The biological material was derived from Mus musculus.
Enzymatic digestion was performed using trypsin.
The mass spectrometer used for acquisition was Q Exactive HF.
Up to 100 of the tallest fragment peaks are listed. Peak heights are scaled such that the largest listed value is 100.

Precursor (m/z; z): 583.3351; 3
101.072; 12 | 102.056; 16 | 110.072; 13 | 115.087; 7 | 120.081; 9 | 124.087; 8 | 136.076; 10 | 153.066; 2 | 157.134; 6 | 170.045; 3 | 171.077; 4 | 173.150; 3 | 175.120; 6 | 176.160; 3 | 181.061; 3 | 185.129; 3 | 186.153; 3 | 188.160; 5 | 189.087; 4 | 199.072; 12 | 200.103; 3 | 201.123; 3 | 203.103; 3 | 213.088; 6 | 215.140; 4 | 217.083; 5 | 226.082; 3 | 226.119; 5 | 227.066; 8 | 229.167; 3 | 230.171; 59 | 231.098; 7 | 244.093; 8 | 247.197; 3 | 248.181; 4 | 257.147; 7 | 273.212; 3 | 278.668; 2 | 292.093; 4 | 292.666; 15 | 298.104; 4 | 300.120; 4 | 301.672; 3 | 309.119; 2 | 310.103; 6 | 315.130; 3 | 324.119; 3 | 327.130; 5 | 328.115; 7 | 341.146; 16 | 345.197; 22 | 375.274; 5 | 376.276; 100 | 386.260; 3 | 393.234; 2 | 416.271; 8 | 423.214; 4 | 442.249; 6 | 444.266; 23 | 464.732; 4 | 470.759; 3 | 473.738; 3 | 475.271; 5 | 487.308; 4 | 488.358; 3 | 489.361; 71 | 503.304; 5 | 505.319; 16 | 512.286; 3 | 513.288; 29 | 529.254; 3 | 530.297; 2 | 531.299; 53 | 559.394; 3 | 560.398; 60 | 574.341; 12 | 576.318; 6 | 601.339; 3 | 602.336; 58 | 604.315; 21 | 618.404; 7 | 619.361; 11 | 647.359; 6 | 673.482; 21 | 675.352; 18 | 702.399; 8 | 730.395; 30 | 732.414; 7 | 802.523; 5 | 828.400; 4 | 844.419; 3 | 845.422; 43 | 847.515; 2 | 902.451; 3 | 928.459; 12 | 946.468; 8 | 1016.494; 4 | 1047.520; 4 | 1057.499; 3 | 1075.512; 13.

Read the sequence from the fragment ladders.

The precursor ion at m/z 583.3351 carries charge 3+, so its neutral mass is 1746.983 Da.

y fragments, read from the C-terminus, starting with one water and one proton (19.018):
y1 376.276: +357.258 = K(+229.16)
y2 489.361: +113.085 = L/I
y3 560.398: +71.037 = A
y4 673.482: +113.084 = L/I
y5 802.523: +129.041 = E
Last y ion to MH+: 945.47 = a gap of unknown composition

b ions read from the N-terminal end; the starting point is a proton (1.007):
b1 345.197: +344.190 = D with the terminal +229.16
b2 444.266: +99.069 = V
b3 531.299: +87.033 = S
b4 602.336: +71.037 = A
b5 730.395: +128.059 = Q
b6 845.422: +115.027 = D
b7 946.468: +101.046 = T
b8 1075.512: +129.044 = E

Peptide matched to the spectrum: (tmt)-DVSAQDTELALK(tmt), computed mass 1746.977 Da. Note that the steps do not separate L from I.

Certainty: 99%
Interpreted peaks: y1 (376.276), y2 (489.361), y3 (560.398), cleaved tag (230.171), b4 (602.336), b3 (531.299), b6 (845.422), b5 (730.395), b3-18 (513.288), b2 (444.266), b1 (345.197), y4 (673.482), immonium E (102.056), b8 (1075.512), b7-18 (928.459), internal-DT-18 (199.072), a4 (574.341), immonium Q (101.072), internal-QD (244.093), y11^2 (702.399), a2 (416.271), b7 (946.468), internal-TE (231.098), internal-LA-28 (157.134), internal-TE-18 (213.088), a3 (503.304), internal-DT (217.083), y5 (802.523), a8 (1047.520), b6-17 (828.400), internal-DT-28 (189.087), b8-18 (1057.499), internal-AQ (200.103), internal-AQD (315.130), internal-LA (185.129), internal-TE-28 (203.103)
Looks chimeric with: (tmt)-TGSEAPQDLLEK(tmt)/3 at m/z 582.66, with b3 (475.271), y2 (505.319), b4 (604.315), y3 (618.404), b5 (675.352)